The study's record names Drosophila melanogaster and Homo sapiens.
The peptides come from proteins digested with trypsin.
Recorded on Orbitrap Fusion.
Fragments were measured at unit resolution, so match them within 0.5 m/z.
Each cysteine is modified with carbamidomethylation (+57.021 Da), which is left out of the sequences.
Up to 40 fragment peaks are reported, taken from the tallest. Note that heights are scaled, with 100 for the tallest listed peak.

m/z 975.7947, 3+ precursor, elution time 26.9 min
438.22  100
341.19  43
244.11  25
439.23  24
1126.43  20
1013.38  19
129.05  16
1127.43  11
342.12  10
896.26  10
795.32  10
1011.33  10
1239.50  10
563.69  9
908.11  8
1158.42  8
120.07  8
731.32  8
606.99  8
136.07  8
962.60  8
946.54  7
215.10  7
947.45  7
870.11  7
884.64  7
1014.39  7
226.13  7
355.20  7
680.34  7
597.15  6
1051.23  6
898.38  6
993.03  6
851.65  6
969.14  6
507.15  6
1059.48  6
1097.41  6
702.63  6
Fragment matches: 438.22 [y4]; 341.19 [y3]; 244.11 [y2]; 439.23 [y4 M+1]; 1126.43 [b10]; 1013.38 [b9]; 129.05 [y1-H2O]; 1127.43 [b10 M+1]; 896.26 [y8]; 795.32 [y7]; 1011.33 [y9]; 1239.50 [b11]; 563.69 [b10++]; 1158.42 [y10]; 120.07 [imm. F]; 136.07 [imm. Y]; 226.13 [y2-H2O]; 680.34 [y6]; 597.15 [b5]; 898.38 [b8]; 507.15 [b9++]
Proposed peptide: KYAFSTAEDLIVDENAM[+15.9949]DTDELPPPK
Match probability: 0.99
Close rivals: n/a
Modified residues: oxidation on M17
Theoretical neutral mass: 2924.3637 Da
Mass error: -0.5 ppm
Explained intensity: 73%
Bond coverage: 13 of 25
Source protein: Integrator complex subunit 7 (defl, Q9VT41)
Location: 465-490
Species: Drosophila melanogaster
Precursor neutral mass: 2924.362 Da